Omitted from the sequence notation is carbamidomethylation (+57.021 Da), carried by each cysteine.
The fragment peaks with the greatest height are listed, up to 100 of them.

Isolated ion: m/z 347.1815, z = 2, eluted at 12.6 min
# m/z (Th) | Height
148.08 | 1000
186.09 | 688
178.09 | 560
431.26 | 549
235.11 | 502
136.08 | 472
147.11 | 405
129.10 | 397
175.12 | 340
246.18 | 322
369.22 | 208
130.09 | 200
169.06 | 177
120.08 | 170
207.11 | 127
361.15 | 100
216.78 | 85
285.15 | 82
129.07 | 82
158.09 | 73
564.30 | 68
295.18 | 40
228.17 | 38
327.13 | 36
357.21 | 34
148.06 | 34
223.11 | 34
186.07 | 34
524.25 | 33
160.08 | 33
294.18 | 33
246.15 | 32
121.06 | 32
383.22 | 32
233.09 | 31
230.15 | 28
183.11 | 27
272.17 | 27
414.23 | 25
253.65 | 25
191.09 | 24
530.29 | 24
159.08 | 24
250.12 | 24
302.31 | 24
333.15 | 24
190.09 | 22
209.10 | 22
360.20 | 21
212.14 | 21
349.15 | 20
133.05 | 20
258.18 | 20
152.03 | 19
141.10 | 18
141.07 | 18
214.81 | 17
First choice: GAGFDVK
Chance of being right: 90%
Modifications: none; Molecular formula: C31H48N8O10; Cleavages seen: 5 of 6; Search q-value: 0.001; Precursor neutral mass: 692.348 Da; Order not shown by the fragments: G1-A2
Interpreted peaks: 120.08: F immonium, 129.07: b2, 129.10: y1-H2O, 130.09: y1-NH3, 147.11: y1, 158.09: a3, 186.09: b3, 228.17: y2-H2O, 246.18: y2, 333.15: b4

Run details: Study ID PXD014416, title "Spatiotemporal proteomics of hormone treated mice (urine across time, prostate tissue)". The sample analysed here came from Mus musculus. The enzyme used for digestion was trypsin. Instrument: Q Exactive, HCD.